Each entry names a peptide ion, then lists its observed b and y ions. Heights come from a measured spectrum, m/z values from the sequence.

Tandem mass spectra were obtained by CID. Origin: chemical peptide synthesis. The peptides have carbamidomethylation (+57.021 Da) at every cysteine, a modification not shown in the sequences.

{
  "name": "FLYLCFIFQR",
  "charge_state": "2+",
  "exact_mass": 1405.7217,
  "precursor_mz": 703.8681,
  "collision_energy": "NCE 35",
  "peak_mz": [261.160,303.178,424.223,435.718,450.246,492.260,537.307,563.330,630.334,710.398,844.406,870.429,957.490,983.513,1104.559,1146.576,1232.617,1259.661],
  "intensity": [0.183,0.053,0.427,0.063,0.463,0.033,0.225,0.467,0.149,0.512,0.260,1.000,0.347,0.556,0.096,0.476,0.114,0.029],
  "annotation": ["b2","y2","b3","y6^2+","y3","y7^2+","b4","y4","y9^2+","y5","b6","y6","b7","y7","b8","y8","b9","y9"]
}

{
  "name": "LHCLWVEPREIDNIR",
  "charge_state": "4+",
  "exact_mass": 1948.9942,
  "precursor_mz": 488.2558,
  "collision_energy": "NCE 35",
  "peak_mz": [144.605,175.119,201.627,206.094,251.150,262.636,288.203,305.838,315.682,338.189,380.203,381.204,402.246,411.181,440.889,458.254,513.947,517.273,518.258,524.265,567.291,571.302,592.635,596.308,612.977,620.836,630.357,660.830,710.344,713.875,717.372,759.400,770.418,774.885,809.413,831.906,850.433,938.455,1035.508,1191.609],
  "intensity": [0.001,0.010,0.020,0.001,0.031,0.005,0.023,0.002,0.005,0.003,0.002,0.033,0.050,0.034,0.005,0.012,0.010,0.047,0.016,0.173,0.018,0.015,0.005,0.003,0.015,1.000,0.009,0.032,0.244,0.074,0.009,0.001,0.001,0.008,0.070,0.004,0.001,0.014,0.001,0.001],
  "annotation": ["y2^2+","y1","y3^2+","b3^2+","b2","b4^2+","y2","y7^3+","y5^2+","y8^3+","y6^2+","y9^3+","y3","b3","b10^3+","y7^2+","y12^3+","y4","b8^2+","b4","y13^3+","y9^2+","b14^3+","b9^2+","y14^3+","y10^2+","y5","b10^2+","b5","y11^2+","b11^2+","y6","y12^2+","b12^2+","b6","b13^2+","y13^2+","b7","b8","b9"]
}

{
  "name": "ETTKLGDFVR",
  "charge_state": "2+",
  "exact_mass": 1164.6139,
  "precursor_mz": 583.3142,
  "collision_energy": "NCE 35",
  "peak_mz": [175.119,231.098,274.187,287.166,297.156,332.145,373.190,417.745,421.256,446.724,460.240,468.269,496.258,518.793,536.283,573.324,593.304,630.346,706.388,745.373,834.483,892.441,935.531,991.509,1036.579],
  "intensity": [0.052,0.022,0.023,0.001,0.004,0.015,0.007,0.116,0.780,0.003,0.073,0.290,0.019,0.261,0.119,0.100,1.000,0.021,0.900,0.277,0.127,0.009,0.082,0.032,0.001],
  "annotation": ["y1","b2","y2","b5^2+","y5^2+","b3","b7^2+","y7^2+","y3","b8^2+","b4","y8^2+","b9^2+","y9^2+","y4","b5","y5","b6","y6","b7","y7","b8","y8","b9","y9"]
}